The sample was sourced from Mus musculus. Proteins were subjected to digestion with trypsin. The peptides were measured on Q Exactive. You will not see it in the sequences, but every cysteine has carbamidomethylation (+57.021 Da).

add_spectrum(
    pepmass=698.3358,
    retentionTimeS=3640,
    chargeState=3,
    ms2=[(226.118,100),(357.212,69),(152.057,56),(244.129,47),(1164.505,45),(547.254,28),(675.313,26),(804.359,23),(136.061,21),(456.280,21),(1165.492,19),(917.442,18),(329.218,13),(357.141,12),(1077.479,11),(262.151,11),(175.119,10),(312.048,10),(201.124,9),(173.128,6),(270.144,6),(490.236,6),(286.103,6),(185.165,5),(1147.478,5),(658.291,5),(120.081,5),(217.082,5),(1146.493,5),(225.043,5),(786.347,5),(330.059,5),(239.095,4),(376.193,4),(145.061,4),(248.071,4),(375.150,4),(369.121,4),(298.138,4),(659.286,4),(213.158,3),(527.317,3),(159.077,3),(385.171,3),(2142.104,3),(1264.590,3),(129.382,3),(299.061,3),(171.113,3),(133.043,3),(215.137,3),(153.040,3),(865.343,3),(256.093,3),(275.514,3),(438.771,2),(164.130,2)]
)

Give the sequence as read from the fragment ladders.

The 3+ precursor ion, m/z 698.3358, has neutral mass 2091.986 Da.

With water plus a proton (19.018) as the starting point, the y ladder from the C-terminus reads:
y1 175.119: +156.101 = R
y2 262.151: +87.032 = S
y3 376.193: +114.042 = N
y4 490.236: +114.043 = N
y5 547.254: +57.018 = G
y6 675.313: +128.059 = Q
y7 804.359: +129.046 = E
y8 917.442: +113.083 = L/I
y9 1077.479: +160.037 = C(+57.02)
y10 1164.505: +87.026 = S
Taking the last y ion from MH+ leaves 928.49 = a gap, left open

Take a proton (1.007) as the start and read the b series from the N-terminus:
b 145.061: +144.054 = possibly G + S (order not shown)
b 244.129: +99.068 = V
b 357.212: +113.083 = L/I
b 456.280: +99.068 = V
b 527.317: +71.037 = A

b 527.317 plus y 1164.505 differs from the neutral mass plus two protons by 402.18 = a gap, left open

That gives [144.054 Da]VLVA[402.18 Da]SCLEQGNNSR; these steps do not settle the rest. L = Leu or Ile.

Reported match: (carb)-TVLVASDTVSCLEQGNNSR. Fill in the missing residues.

144.054 Da is (carb)-T, whose residues add up to 144.053.
402.18 Da is SDTV, whose residues add up to 402.175.
Total: 2091.985 Da calculated, 2091.986 Da from the precursor.

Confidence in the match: highly likely, 90%
What each peak is: 175.119 (y(1)) | 262.151 (y(2)) | 376.193 (y(3)) | 490.236 (y(4)) | 547.254 (y(5)) | 675.313 (y(6)) | 804.359 (y(7)) | 917.442 (y(8)) | 1077.479 (y(9)) | 1164.505 (y(10)) | 145.061 (b(1)) | 244.129 (b(2)) | 357.212 (b(3)) | 456.280 (b(4)) | 527.317 (b(5)) | 658.291 (y(6)-NH3) | 786.347 (y(7)-H2O) | 1146.493 (y(10)-H2O) | 1147.478 (y(10)-NH3) | 226.118 (b(2)-H2O) | 329.218 (a(3)) | 159.077 (int(AS)) | 171.113 (int(VA)) | 173.128 (int(TV-CO)) | 185.165 (int(VL-CO)) | 201.124 (int(TV)) | 213.158 (int(VL)) | 217.082 (int(DT)) | 248.071 (int(SC)) | 375.150 (int(ASDT)) | 133.043 (immonium C(cam))